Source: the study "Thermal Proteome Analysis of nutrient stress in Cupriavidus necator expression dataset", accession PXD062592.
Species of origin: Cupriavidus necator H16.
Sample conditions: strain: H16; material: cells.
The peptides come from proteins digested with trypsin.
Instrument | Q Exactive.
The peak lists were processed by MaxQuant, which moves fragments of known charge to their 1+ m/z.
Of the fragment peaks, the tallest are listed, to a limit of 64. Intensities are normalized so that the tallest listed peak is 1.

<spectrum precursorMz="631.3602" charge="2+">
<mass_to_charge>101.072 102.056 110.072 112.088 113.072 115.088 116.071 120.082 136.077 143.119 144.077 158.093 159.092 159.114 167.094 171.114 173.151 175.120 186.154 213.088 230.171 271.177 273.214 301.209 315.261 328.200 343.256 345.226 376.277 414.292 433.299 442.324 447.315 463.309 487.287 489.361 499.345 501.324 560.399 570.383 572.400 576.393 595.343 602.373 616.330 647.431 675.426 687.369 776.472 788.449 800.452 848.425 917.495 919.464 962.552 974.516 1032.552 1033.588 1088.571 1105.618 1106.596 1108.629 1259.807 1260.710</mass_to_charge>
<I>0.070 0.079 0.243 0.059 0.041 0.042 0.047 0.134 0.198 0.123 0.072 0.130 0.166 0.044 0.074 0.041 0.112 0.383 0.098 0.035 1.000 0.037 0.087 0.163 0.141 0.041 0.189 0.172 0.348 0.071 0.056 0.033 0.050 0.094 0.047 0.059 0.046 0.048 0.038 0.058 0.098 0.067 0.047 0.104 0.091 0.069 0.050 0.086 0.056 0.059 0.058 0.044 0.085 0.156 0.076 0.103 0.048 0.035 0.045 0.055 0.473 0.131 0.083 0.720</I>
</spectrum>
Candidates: {"[TMT6plex]-IASTWEGIR": "confident, 99%"}
PTMs: a TMT 6/10/11-plex tag on the N-terminus | Explained intensity: 39% | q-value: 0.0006 | Source protein: Transaldolase (tal, Q0K979) | Residues: 127-135 | Species: Cupriavidus necator | Observed mass: 1260.706 Da | Order not fixed by the main ion series: none
Peak annotations: 175.120 [y1] | 345.226 [y3] | 848.425 [y7] | 919.464 [y8] | 343.256 [b1] | 414.292 [b2] | 501.324 [b3] | 602.373 [b4] | 788.449 [b5] | 917.495 [b6] | 974.516 [b7] | 158.093 [y1-NH3] | 271.177 [y2-NH3] | 328.200 [y3-NH3] | 315.261 [a1] | 102.056 [imm E] | 112.088 [imm R-NH3] | 159.092 [imm W] | 230.171 [intact tag]